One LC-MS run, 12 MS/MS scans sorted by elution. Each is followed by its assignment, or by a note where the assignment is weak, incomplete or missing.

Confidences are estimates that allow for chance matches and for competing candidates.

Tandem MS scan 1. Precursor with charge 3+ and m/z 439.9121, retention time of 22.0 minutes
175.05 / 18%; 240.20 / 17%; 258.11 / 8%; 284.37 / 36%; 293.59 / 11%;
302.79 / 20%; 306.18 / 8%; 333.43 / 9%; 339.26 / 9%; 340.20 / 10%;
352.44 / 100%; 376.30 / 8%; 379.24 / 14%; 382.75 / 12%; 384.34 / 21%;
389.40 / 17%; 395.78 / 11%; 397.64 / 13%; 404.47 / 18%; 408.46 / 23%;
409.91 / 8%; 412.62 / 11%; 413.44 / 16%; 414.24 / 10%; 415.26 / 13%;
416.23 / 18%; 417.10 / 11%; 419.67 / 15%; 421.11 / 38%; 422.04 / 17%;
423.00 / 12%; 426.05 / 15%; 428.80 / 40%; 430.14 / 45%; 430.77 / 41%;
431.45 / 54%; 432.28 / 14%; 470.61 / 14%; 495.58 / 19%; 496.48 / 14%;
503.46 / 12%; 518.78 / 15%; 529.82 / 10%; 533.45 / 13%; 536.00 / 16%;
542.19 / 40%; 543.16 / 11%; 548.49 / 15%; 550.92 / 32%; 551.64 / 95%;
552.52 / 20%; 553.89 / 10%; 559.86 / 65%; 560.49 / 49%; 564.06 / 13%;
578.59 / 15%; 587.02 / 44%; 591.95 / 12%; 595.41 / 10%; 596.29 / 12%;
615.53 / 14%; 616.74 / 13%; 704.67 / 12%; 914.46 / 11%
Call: AKQTADVAERTK (0.99)
Bonds covered: 7 of 11
Interpreted peaks: 302.79 y5++, 352.44 y6++, 409.91 y7++, 533.45 y4+, 536.00 b10++, 559.86 y10++, 914.46 b9+

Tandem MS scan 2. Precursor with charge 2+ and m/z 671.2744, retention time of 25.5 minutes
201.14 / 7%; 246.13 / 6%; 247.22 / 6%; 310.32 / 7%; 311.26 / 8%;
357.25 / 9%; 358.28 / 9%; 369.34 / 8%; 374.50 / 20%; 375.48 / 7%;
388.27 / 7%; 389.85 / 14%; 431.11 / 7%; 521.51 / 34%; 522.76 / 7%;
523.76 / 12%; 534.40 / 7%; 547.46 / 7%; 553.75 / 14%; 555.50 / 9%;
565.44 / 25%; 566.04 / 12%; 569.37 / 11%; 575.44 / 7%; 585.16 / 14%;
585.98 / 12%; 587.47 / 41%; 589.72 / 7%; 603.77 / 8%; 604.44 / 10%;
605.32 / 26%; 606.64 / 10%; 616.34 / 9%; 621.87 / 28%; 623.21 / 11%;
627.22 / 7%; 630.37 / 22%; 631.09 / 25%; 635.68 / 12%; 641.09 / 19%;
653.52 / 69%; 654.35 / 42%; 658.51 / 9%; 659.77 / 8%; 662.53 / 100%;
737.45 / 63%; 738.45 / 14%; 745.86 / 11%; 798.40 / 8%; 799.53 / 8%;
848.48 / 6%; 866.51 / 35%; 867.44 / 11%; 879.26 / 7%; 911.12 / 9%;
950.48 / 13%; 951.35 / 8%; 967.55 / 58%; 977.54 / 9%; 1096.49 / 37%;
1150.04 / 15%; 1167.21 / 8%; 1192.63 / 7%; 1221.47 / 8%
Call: MNETESEM[Oxidation]QAR (0.99)
Bonds covered: 4 of 10
Interpreted peaks: 357.25 b3-H2O+ or y3-NH3+, 358.28 b3-NH3+, 369.34 y6++, 521.51 y4+, 605.32 b5+, 662.53 p-H2O++, 737.45 y6+, 738.45 y6+ isotope, 848.48 y7-H2O+, 866.51 y7+, 867.44 y7+ isotope, 950.48 b8-H2O+ or y8-NH3+, 967.55 y8+, 1096.49 y9+ or b9+, 1192.63 y10-H2O+

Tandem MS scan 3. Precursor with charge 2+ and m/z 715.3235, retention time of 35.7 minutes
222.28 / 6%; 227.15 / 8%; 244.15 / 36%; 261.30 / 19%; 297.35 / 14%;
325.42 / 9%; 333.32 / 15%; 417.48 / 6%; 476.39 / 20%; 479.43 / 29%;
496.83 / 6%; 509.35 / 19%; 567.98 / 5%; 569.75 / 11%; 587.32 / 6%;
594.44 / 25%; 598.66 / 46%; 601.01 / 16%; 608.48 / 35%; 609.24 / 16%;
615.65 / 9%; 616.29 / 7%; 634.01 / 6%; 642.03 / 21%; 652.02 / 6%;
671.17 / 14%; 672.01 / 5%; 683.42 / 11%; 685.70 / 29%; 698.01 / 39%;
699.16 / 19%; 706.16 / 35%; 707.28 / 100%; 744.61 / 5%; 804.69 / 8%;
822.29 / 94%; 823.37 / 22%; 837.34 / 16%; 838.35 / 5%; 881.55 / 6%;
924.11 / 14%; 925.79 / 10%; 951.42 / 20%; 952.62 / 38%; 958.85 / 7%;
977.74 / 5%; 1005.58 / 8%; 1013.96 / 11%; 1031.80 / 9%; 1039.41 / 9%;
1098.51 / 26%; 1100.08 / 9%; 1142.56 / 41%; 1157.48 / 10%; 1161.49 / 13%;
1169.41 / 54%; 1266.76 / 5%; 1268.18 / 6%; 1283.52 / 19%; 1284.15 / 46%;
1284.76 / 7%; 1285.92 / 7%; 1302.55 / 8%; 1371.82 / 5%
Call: FSSRDNDEFANK (0.99)
Bonds covered: 10 of 11
Interpreted peaks: 244.15 y2-NH3+, 261.30 y2+, 476.39 b8++, 479.43 y4+, 598.66 y10++, 608.48 y5+, 642.03 y11++, 706.16 p-H2O++, 707.28 b6+, 822.29 b7+, 823.37 b7+ isotope, 837.34 y7+, 838.35 y7+ isotope, 951.42 b8+, 952.62 y8+, 1098.51 b9+, 1169.41 b10+, 1283.52 b11+

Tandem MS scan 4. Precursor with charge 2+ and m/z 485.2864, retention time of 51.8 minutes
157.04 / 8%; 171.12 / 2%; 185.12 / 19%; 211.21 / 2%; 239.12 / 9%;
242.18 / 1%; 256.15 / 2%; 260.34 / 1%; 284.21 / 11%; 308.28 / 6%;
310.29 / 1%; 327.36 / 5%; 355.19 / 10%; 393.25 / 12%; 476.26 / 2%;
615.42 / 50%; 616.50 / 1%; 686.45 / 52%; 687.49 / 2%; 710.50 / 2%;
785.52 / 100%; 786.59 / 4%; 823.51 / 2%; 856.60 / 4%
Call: LAVAPEELK (0.99)
Bonds covered: 6 of 8
Interpreted peaks: 157.04 a2+, 185.12 b2+, 260.34 y2+, 284.21 b3+, 308.28 y5++, 327.36 a4+, 355.19 b4+, 393.25 y7++, 476.26 p-H2O++, 615.42 y5+, 616.50 y5+ isotope, 686.45 y6+, 687.49 y6+ isotope, 710.50 b7+, 785.52 y7+, 786.59 y7+ isotope, 823.51 b8+, 856.60 y8+

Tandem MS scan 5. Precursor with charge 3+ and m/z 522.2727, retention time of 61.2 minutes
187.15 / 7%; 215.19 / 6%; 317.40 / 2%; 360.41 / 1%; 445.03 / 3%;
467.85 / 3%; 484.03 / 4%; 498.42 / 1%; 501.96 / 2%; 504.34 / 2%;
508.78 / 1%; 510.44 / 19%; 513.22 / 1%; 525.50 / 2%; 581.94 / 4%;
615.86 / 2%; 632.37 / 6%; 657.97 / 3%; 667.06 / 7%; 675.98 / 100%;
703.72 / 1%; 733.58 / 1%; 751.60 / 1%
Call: TLSTISNEMRDLGK (0.90)
Bonds covered: 3 of 13
Interpreted peaks: 215.19 b2+, 581.94 y10++, 632.37 y11++, 667.06 y12-H2O++, 675.98 y12++

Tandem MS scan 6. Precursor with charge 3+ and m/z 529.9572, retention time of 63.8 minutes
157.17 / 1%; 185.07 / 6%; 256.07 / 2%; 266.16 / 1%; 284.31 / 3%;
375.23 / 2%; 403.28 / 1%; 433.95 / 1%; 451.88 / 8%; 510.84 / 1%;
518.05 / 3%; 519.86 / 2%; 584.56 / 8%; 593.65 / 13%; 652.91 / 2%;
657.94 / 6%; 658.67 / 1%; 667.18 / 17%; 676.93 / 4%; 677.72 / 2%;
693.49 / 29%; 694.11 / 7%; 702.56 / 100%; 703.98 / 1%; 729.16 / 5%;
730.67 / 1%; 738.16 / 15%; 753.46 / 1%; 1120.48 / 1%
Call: LAAFFTALPEKDHK (0.99)
Bonds covered: 5 of 13
Interpreted peaks: 185.07 b2+, 284.31 y2+, 375.23 a4+, 403.28 b4+, 584.56 y10-H2O++, 593.65 y10++, 652.91 b12++, 657.94 y11-H2O++, 667.18 y11++, 693.49 y12-H2O++, 702.56 y12++, 729.16 y13-H2O++, 738.16 y13++

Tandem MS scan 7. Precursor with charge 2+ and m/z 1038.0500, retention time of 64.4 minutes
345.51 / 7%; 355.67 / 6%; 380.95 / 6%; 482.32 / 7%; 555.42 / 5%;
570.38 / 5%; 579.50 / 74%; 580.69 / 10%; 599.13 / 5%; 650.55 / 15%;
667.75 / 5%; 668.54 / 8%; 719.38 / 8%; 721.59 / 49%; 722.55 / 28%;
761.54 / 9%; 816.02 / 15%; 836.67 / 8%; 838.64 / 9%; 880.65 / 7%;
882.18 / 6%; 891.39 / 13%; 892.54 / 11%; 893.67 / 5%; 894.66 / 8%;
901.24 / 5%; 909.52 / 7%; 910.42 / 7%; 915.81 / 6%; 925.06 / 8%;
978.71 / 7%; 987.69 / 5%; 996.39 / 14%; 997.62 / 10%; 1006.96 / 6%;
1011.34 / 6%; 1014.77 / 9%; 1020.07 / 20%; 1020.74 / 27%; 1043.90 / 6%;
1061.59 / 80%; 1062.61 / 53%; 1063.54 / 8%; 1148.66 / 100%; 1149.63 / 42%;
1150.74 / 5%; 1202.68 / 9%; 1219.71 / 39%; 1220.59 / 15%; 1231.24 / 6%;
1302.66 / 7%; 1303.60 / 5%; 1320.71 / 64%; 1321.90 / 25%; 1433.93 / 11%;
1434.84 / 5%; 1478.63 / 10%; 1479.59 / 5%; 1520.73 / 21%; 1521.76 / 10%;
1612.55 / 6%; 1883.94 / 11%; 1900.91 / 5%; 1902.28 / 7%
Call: ELAIQSLTASPAGDAAPHGIR (0.99)
Bonds covered: 14 of 20
Interpreted peaks: 345.51 y3+, 482.32 y4+, 555.42 b5+, 579.50 y5+, 580.69 y5+ isotope, 650.55 y6+, 721.59 y7+, 722.55 y7+ isotope, 816.02 y17-H2O++, 836.67 y8+, 838.64 b8-H2O+, 894.66 b19++, 909.52 b9-H2O+, 1014.77 b10+, 1061.59 y11+, 1062.61 y11+ isotope, 1148.66 y12+, 1149.63 y12+ isotope, 1202.68 y13-NH3+, 1219.71 y13+, 1220.59 y13+ isotope, 1302.66 y14-H2O+, 1303.60 y14-H2O+ isotope, 1320.71 y14+, 1321.90 y14+ isotope, 1433.93 y15+, 1434.84 y15+ isotope, 1520.73 y16+, 1521.76 y16+ isotope, 1883.94 b20-NH3+, 1900.91 b20+

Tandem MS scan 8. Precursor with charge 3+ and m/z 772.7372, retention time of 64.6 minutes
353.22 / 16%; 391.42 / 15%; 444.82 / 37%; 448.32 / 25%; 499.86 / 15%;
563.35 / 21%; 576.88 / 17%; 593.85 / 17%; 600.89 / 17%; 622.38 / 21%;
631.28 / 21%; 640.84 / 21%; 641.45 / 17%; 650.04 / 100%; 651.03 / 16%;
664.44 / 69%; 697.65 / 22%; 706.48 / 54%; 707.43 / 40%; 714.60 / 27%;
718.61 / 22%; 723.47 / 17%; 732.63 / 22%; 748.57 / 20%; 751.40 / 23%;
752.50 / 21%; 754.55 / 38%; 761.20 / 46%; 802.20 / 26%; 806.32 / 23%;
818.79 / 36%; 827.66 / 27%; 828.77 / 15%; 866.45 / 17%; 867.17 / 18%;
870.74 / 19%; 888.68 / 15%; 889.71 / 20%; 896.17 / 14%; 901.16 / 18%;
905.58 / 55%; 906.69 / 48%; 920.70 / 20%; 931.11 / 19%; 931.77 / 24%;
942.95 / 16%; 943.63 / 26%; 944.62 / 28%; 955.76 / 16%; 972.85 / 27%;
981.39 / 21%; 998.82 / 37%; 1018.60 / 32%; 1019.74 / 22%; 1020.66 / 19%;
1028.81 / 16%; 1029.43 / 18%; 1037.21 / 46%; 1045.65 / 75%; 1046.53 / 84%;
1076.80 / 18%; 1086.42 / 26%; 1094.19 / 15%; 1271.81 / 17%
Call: ILETQERGAGNEIQLTDGMLK (0.99)
Bonds covered: 13 of 20
Interpreted peaks: 391.42 y3+, 448.32 y4+, 499.86 b9++, 563.35 y5+, 631.28 y11++, 650.04 b12++, 664.44 y6+, 697.65 b13-H2O++ or y19+++, 706.48 b13++, 714.60 b6+, 802.20 y15++, 866.45 y16++, 905.58 y8+, 981.39 y18++, 1018.60 y9+, 1019.74 y9+ isotope, 1029.43 b19++, 1045.65 y19++, 1076.80 b20-H2O++

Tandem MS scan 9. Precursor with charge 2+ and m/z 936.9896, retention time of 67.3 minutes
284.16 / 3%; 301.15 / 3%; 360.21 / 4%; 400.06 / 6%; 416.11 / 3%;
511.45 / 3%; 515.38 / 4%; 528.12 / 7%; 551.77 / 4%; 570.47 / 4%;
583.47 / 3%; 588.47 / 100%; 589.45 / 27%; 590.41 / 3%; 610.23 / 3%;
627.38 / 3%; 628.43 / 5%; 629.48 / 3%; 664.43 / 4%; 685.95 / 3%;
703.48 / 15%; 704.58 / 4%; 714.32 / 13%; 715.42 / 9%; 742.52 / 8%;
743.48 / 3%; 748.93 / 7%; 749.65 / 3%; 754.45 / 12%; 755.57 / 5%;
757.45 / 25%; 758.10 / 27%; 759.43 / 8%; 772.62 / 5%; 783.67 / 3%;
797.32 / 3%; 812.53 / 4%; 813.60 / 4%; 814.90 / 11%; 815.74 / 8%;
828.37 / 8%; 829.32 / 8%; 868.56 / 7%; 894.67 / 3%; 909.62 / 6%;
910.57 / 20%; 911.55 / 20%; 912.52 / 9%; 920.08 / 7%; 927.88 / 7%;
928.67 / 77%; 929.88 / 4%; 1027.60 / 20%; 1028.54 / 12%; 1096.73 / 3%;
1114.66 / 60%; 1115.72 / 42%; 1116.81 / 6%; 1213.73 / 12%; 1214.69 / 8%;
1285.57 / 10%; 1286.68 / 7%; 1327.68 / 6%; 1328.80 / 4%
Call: MLDWNVSVPKDSVQVR (0.99)
Bonds covered: 8 of 15
Interpreted peaks: 360.21 b3+, 570.47 y5-H2O+, 588.47 y5+, 589.45 y5+ isotope, 664.43 y12++, 703.48 y6+, 704.58 y6+ isotope, 742.52 b6-NH3+, 743.48 b6-NH3+ isotope, 757.45 y13++, 759.43 b6+, 814.90 y14++, 828.37 b7-H2O+, 910.57 y8-H2O+, 1027.60 y9+, 1028.54 y9+ isotope, 1096.73 y10-H2O+, 1114.66 y10+, 1115.72 y10+ isotope, 1213.73 y11+, 1214.69 y11+ isotope, 1285.57 b11+, 1286.68 b11+ isotope

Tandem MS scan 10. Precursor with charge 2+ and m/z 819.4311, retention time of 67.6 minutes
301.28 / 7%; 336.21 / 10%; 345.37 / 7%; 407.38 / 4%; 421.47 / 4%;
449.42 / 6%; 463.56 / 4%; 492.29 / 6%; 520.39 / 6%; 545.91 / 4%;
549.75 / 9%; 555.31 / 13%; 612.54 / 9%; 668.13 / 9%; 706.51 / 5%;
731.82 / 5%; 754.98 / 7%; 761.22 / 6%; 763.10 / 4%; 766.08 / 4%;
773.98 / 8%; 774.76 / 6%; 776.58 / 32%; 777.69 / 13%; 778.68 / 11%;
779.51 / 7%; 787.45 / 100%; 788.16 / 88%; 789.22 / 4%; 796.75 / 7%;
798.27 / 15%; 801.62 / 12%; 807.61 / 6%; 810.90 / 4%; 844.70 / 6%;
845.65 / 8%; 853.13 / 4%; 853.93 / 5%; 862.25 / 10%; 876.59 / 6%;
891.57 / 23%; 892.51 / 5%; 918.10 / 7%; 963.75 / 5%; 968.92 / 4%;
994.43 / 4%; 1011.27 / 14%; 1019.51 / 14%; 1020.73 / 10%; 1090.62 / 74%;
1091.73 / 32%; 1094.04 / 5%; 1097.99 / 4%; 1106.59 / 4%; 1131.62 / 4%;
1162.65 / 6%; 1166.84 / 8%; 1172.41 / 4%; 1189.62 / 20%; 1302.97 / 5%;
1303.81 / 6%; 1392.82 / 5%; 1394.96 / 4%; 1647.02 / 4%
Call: M[Oxidation]GMLVAKDNLGFGLR (0.60) or MGM[Oxidation]LVAKDNLGFGLR (0.35)
The doubt is over which residue is modified.
Interpreted peaks (best match): 336.21 b3+, 345.37 y3+, 449.42 b4+, 492.29 y4+, 520.39 a5+, 776.58 y7+, 777.69 y7+ isotope, 862.25 b8+, 891.57 y8+, 892.51 y8+ isotope, 1019.51 y9+, 1090.62 y10+, 1091.73 y10+ isotope, 1189.62 y11+, 1302.97 y12+, 1303.81 y12+ isotope

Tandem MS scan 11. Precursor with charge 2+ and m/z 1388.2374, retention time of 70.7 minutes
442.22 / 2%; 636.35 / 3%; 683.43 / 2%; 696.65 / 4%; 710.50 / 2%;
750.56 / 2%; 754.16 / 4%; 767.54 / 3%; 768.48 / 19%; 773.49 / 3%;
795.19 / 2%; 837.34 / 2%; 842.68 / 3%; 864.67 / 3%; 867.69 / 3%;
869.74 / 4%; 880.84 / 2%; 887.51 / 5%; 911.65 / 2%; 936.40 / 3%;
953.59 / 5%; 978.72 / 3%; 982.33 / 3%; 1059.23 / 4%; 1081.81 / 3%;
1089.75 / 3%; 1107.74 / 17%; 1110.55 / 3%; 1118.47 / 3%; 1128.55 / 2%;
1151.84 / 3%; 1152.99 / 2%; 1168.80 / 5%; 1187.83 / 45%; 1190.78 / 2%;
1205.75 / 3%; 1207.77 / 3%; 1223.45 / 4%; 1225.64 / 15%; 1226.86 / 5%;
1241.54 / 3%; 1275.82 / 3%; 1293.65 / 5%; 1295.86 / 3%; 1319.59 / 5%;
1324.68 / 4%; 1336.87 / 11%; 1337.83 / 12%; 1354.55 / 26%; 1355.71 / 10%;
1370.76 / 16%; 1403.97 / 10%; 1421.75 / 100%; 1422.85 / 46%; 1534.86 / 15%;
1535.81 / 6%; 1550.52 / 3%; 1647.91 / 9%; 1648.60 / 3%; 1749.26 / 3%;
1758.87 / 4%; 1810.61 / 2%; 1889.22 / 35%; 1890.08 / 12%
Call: GQTDGEAIDLQLIPVGSGAGKPGAVEPAK (0.90)
Bonds covered: 11 of 28
Interpreted peaks: 442.22 b5-NH3+, 768.48 y8+, 887.51 b9+, 953.59 y10+, 982.33 b10-H2O+, 1059.23 y22++, 1110.55 b11-H2O+, 1128.55 b11+, 1187.83 y25++, 1207.77 y14-H2O+, 1223.45 b12-H2O+, 1225.64 y14+, 1241.54 b12+, 1295.86 y27++, 1324.68 y15+, 1336.87 b13-H2O+, 1337.83 b13-NH3+, 1354.55 b13+, 1355.71 b13+ isotope, 1421.75 y16+, 1422.85 y16+ isotope, 1534.86 y17+, 1535.81 y17+ isotope, 1647.91 y18+, 1889.22 y20+, 1890.08 y20+ isotope

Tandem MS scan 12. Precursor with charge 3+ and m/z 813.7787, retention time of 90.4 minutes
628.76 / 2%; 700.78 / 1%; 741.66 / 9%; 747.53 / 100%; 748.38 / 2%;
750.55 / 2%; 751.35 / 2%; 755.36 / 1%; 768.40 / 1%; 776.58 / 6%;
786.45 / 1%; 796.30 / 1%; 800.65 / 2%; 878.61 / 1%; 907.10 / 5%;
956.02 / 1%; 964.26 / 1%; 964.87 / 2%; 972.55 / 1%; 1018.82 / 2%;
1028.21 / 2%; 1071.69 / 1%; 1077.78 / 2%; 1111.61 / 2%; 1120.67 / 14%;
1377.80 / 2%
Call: ISPSGADGLAALALADAAVQSVKEGK (0.60)
Interpreted peaks: 741.66 y15-H2O++ or y24-NH3+++, 747.53 y24+++ or b17++, 750.55 y15++, 1028.21 y22++

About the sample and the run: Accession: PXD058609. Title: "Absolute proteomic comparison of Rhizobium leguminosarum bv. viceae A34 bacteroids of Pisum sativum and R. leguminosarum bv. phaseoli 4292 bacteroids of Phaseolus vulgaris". The sample: material: root nodule bacteroids. Digestion enzyme: trypsin. The spectra come from LTQ Orbitrap, and fragmentation was by CID. Expect fragment mass errors of up to 0.5 m/z.